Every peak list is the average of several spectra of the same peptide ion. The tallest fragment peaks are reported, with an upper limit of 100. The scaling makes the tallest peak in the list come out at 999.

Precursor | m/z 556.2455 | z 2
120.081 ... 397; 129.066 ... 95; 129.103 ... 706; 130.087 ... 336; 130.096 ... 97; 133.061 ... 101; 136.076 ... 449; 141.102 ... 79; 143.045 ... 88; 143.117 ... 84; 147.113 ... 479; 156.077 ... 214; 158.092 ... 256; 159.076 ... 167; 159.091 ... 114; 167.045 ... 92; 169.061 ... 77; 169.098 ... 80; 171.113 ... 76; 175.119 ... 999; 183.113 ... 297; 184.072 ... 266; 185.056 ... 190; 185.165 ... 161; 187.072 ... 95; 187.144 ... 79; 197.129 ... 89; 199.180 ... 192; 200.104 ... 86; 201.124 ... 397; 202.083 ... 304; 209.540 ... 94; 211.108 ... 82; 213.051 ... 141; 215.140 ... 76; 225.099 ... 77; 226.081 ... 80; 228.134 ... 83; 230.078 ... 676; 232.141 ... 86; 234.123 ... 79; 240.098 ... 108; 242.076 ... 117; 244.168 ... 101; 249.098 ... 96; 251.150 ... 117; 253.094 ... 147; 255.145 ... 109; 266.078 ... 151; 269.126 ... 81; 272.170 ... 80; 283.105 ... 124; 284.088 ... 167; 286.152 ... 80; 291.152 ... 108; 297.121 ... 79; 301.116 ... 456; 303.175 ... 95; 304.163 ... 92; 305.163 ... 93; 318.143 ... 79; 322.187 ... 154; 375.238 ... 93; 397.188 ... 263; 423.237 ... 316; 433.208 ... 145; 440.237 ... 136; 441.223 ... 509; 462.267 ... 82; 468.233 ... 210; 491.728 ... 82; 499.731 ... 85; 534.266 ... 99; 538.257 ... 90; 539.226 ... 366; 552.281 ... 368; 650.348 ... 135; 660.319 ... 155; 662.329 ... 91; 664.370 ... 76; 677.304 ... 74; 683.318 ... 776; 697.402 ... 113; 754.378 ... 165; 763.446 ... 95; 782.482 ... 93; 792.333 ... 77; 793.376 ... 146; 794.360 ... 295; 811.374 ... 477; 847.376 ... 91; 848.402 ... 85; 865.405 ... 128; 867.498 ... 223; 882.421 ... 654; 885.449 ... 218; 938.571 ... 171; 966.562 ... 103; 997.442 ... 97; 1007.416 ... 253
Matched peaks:
120.08 F immonium
158.09 y1-NH3
175.12 y1
202.08 a2
213.05 b2-NH3
230.08 b2
283.11 b3-H2O
284.09 b3-NH3
301.12 b3
305.16 y2-NH3
322.19 y2
397.19 y6-H2O^2
423.24 y3
534.27 y4-H2O
552.28 y4
683.32 y5
793.38 y6-H2O
794.36 y6-NH3
811.37 y6
882.42 y7
997.44 y8
Shortlist:
#1 NDAQMETFR (0.99)
PTMs: none
Protein: Regulatory protein ViaA (viaA, P0ADN0)
Location: 231-239
Residues the ladder does not order: none

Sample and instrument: Organism: Escherichia coli. Fragmented by HCD.